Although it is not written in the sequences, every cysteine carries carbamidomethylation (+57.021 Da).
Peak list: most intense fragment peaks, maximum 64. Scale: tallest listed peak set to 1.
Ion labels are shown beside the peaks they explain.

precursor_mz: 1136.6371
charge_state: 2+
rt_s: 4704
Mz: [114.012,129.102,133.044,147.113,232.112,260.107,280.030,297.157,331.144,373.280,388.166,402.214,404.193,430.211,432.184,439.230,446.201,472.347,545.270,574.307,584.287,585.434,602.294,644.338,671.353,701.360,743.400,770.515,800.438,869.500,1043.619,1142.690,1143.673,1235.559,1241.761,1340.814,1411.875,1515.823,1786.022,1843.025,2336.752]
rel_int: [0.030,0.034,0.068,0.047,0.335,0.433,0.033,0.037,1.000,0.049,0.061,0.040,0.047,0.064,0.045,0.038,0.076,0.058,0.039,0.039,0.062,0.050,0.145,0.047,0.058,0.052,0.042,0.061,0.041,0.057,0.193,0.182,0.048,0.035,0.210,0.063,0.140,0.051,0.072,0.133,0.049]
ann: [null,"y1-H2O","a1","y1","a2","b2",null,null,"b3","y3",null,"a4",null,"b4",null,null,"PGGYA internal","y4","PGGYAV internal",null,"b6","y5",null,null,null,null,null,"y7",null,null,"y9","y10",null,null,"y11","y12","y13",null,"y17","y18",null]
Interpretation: CVAVGPGGYAVVVCIGQIVLLK (prob. 99%)
PTMs: only the fixed ones
Chemical formula: C103H174N26O27S2
Theoretical neutral mass: 2271.2483 Da
Mass error: +5.0 ppm
Intensity explained: 78%
Bond coverage: 15 of 21
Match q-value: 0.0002
Source protein: WD repeat-containing protein 1 (WDR1, O75083)
Residues: 412-433
Precursor neutral mass: 2271.260 Da

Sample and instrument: Sample source (organism): Homo sapiens. Conditions of this sample: run type: fraction series; material: kidney cortex biopsy, pooled; fraction: gel slice 12. Protease for the digest: trypsin. Mass spectrometer: Q Exactive HF.